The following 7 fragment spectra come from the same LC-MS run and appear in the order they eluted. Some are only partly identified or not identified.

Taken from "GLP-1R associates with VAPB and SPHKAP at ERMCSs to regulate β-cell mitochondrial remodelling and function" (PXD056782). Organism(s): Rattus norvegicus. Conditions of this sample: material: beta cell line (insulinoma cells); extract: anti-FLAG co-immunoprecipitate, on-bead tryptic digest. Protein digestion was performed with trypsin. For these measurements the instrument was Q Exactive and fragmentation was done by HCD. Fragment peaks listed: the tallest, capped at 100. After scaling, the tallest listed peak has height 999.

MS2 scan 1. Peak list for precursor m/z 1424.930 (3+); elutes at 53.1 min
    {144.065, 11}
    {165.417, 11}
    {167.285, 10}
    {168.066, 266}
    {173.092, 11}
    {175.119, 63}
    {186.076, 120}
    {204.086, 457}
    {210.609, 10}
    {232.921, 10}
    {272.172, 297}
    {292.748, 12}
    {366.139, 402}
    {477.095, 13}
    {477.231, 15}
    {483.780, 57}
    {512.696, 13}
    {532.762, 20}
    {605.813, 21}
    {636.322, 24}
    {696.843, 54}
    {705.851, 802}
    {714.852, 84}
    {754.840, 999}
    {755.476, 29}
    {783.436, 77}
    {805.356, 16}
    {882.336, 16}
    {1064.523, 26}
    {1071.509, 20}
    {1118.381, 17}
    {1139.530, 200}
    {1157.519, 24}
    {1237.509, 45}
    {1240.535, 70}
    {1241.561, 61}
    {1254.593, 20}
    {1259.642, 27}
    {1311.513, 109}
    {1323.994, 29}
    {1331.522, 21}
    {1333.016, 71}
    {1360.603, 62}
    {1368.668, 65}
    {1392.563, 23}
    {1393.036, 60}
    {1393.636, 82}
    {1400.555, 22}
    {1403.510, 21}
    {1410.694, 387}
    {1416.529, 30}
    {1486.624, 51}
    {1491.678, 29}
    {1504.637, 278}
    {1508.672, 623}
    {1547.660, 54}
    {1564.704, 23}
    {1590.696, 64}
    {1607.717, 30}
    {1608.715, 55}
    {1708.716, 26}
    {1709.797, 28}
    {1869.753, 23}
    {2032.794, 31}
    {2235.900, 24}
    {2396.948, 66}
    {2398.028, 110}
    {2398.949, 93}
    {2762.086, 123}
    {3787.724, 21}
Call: no reliable match

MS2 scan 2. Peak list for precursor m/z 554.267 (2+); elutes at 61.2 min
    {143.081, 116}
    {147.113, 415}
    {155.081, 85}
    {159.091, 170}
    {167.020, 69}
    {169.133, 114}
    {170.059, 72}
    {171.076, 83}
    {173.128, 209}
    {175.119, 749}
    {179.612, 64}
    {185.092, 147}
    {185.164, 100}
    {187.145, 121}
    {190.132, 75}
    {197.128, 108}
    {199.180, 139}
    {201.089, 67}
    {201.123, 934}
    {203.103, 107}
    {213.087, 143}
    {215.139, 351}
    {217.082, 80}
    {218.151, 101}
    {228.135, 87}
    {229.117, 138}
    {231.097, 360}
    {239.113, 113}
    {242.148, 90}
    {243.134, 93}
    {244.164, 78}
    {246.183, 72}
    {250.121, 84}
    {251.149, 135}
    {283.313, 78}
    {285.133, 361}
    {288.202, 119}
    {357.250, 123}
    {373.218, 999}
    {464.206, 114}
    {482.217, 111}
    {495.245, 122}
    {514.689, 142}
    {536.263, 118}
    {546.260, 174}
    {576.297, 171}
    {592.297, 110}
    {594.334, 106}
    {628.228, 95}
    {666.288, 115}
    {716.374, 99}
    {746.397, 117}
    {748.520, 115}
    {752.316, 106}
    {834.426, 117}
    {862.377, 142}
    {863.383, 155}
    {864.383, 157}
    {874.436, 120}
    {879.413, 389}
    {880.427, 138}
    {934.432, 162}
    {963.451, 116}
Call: unidentified

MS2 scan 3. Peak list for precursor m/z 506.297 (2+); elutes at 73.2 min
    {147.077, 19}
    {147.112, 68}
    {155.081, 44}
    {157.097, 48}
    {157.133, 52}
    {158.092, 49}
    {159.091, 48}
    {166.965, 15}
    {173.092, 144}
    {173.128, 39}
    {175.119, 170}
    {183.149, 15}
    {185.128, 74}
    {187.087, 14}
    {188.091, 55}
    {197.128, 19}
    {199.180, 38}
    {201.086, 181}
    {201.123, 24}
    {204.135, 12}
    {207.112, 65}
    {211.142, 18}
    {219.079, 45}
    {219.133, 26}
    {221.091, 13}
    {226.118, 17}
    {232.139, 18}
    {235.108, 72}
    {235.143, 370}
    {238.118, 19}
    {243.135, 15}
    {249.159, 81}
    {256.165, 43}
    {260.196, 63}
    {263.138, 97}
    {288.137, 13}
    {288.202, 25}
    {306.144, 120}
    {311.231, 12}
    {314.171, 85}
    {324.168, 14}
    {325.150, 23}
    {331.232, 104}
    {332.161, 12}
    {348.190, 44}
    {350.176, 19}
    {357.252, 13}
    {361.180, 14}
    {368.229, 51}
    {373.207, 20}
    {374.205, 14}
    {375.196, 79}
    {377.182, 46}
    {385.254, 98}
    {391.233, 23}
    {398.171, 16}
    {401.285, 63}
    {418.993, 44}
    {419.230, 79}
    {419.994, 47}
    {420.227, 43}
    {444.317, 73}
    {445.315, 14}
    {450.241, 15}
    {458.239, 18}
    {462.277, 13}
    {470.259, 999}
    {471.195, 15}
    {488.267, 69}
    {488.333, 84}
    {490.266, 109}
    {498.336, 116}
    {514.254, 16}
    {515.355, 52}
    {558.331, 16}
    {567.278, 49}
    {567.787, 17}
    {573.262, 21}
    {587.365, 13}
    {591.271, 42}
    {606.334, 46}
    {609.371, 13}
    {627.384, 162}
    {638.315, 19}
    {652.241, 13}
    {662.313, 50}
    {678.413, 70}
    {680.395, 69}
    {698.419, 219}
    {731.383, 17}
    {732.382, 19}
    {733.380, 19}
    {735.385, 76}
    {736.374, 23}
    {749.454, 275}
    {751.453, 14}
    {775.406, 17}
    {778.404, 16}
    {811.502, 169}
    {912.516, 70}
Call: AELAELPLR
P(correct): 0.95
Peak assignments: 158.092 -> y1-NH3; 173.092 -> a2; 175.119 -> y1; 201.086 -> b2; 288.202 -> y2; 314.171 -> b3; 368.229 -> y3-NH3; 385.254 -> y3; 498.336 -> y4; 514.254 -> b5; 609.371 -> y5-H2O; 627.384 -> y5; 698.419 -> y6; 811.502 -> y7

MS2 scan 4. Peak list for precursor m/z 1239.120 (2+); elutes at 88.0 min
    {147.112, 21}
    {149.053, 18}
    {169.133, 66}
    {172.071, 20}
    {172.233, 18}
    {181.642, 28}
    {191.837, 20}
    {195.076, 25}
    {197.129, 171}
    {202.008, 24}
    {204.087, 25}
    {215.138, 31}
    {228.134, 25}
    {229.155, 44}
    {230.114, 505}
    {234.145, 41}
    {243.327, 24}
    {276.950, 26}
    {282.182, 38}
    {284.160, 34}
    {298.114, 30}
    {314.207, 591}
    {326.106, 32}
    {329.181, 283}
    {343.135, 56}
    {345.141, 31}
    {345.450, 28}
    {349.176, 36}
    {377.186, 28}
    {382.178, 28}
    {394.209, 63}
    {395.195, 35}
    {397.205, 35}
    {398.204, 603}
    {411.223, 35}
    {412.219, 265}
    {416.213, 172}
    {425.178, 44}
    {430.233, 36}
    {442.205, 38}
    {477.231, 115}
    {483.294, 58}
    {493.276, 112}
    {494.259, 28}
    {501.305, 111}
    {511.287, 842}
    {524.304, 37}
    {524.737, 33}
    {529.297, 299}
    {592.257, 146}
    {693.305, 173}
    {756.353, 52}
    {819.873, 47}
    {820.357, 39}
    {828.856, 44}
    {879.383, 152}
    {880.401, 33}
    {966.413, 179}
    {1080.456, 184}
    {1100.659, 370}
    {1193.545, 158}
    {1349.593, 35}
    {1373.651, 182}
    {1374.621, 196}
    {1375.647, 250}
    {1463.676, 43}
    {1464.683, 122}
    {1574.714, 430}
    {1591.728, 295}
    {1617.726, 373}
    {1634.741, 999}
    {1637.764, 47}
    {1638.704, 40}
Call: unassigned

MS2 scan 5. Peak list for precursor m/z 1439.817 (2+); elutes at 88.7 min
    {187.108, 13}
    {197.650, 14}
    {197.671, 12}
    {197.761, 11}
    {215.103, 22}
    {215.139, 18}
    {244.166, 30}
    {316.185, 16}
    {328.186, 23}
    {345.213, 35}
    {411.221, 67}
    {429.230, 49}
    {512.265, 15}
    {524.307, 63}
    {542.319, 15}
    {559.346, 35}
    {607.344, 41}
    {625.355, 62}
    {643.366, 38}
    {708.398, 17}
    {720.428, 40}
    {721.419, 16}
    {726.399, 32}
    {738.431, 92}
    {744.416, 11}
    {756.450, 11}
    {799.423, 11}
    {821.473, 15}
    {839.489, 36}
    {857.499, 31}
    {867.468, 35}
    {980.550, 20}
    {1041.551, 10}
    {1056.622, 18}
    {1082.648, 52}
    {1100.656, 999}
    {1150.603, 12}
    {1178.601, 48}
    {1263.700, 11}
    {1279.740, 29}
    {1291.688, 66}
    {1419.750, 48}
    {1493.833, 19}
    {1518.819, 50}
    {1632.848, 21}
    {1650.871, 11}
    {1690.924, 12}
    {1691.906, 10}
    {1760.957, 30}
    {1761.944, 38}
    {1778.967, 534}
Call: no confident match

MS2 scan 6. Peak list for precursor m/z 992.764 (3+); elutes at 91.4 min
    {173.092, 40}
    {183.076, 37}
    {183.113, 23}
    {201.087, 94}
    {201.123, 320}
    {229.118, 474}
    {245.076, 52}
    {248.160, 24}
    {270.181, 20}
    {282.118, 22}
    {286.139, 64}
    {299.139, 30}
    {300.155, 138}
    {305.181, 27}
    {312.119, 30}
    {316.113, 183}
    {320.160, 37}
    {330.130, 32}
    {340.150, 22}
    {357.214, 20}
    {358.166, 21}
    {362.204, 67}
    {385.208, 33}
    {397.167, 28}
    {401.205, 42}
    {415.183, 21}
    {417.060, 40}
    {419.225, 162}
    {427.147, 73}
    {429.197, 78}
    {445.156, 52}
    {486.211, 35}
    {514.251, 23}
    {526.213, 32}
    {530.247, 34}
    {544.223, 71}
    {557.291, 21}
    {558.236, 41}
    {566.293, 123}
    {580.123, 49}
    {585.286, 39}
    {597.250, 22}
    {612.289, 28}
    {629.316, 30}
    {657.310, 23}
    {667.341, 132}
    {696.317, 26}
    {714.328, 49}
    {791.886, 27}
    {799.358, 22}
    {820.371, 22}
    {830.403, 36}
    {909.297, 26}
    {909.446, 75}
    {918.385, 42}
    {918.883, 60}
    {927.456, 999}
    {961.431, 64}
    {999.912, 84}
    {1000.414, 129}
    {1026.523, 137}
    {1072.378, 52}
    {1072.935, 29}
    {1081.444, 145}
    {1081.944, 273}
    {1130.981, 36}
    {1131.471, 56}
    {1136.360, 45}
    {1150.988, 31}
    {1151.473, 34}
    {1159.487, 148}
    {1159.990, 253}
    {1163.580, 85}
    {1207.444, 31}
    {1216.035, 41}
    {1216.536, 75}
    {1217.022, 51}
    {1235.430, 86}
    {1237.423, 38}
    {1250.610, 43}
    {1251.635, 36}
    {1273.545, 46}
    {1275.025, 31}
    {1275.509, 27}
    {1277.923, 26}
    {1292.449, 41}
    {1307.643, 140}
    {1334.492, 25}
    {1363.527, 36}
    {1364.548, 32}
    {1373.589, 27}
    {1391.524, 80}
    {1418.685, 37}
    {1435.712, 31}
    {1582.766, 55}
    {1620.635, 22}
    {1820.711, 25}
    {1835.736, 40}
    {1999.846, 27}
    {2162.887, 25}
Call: no peptide assigned

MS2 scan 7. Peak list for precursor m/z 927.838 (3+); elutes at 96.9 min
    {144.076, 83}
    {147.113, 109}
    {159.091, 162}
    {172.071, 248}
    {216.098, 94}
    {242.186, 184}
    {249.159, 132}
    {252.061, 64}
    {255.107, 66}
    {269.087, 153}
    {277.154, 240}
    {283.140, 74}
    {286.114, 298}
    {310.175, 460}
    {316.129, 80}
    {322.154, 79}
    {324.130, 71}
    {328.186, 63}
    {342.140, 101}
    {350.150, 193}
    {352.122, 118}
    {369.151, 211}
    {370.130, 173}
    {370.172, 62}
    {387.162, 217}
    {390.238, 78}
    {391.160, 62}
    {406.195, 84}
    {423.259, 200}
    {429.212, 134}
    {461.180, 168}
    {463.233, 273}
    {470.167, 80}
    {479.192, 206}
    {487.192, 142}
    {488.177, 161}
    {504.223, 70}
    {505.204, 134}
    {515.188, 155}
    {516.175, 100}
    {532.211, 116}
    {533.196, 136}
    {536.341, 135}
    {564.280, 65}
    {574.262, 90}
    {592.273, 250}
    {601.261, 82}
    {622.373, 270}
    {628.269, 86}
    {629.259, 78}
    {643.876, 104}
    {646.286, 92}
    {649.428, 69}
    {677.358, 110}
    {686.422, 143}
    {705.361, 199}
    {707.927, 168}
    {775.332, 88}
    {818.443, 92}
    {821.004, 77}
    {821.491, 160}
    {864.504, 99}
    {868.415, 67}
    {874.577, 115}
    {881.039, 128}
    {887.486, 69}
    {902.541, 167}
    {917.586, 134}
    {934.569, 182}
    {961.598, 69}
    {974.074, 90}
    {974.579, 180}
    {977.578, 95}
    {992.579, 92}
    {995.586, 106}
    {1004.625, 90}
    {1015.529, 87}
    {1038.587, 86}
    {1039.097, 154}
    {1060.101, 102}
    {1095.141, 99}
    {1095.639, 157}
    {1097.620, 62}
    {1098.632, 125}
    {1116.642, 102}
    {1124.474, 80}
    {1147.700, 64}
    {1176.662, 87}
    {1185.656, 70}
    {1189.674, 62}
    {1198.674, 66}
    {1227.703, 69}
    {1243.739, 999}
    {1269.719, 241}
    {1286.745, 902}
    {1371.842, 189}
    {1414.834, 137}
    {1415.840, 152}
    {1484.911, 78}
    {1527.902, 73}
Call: unknown